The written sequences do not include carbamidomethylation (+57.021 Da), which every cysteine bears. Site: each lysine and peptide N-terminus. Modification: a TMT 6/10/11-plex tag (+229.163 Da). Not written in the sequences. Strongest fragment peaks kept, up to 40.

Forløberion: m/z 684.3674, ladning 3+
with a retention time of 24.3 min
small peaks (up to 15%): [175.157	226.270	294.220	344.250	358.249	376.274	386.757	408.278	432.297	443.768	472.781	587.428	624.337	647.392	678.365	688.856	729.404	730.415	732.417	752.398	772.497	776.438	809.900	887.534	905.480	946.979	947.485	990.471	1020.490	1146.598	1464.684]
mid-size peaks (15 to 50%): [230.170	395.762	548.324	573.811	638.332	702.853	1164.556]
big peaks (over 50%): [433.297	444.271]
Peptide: KGAGDGSDEEVDGK, firm, 99%
PTMs: only the fixed ones
Chemical formula: C77[13C]12H146N19[15N]3O32
Calculated monoisotopic mass: 2050.0787 Da
Mass error: +0.8 ppm
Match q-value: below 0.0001
Protein's organism: Homo sapiens
Explained peaks: 376.274 (y1); 433.297 (y2); 548.324 (y3); 647.392 (y4); 776.438 (y5); 905.480 (y6); 1164.556 (y9); 587.428 (b1); 294.220 (b1++); 358.249 (b3++); 386.757 (b4++); 887.534 (b5); 444.271 (b5++); 472.781 (b6++); 573.811 (b8++); 638.332 (b9++); 702.853 (b10++); 809.900 (b12++); 678.365 (p-H2O+++); 230.170 (tag ion)

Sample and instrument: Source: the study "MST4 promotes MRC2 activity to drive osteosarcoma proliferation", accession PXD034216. Biological source: Homo sapiens. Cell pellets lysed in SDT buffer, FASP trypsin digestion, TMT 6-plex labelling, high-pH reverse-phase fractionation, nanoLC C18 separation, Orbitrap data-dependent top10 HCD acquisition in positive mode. The peptides result from digestion with trypsin. Instrument: Orbitrap Fusion, HCD.